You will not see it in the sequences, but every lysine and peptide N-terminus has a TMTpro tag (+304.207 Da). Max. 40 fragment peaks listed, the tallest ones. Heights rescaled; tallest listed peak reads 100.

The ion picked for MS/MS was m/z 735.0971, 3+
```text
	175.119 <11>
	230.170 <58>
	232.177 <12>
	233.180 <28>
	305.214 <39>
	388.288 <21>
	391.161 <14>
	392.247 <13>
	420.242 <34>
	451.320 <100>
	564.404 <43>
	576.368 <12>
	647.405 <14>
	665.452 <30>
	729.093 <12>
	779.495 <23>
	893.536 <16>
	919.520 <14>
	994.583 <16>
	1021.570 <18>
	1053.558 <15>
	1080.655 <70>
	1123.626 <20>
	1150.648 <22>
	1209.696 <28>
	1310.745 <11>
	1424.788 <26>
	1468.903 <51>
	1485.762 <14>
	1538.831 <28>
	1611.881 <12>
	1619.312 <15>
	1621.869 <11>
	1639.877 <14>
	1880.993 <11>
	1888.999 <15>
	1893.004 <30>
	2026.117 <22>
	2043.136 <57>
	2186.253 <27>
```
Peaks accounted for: y1 451.320; y2 564.404; y3 665.452; y4 779.495; y5 893.536; y6 994.583; y7 1123.626; b1 420.242; b4 1080.655; b5 1209.696; b6 1310.745; b7 1424.788; b8 1538.831; b9 1639.877; b9-18 1621.869; a1 392.247; a9 1611.881; precursor-18^3 729.093; tag ion 305.214
Putative IDs:
* DKLDETNNTLK (0.99)
Modified residues: only the fixed ones; Chemical formula: C77[13C]21H166N18[15N]6O31; Monoisotopic mass: 2202.2677 Da; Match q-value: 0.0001; From protein: Isoform 5 of Dystonin (Dst, Q91ZU6-5); Organism: Mus musculus; Measured neutral mass: 2202.269 Da; Order not fixed by the main ion series: K2-D4

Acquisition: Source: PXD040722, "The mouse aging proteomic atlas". Sample species: Mus musculus. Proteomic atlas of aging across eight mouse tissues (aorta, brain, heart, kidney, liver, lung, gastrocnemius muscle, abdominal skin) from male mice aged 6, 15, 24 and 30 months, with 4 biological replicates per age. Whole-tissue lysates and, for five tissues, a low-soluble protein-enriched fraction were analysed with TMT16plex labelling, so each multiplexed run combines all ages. The proteins underwent trypsin digestion. The experiment used Orbitrap Fusion Lumos as its mass spectrometer.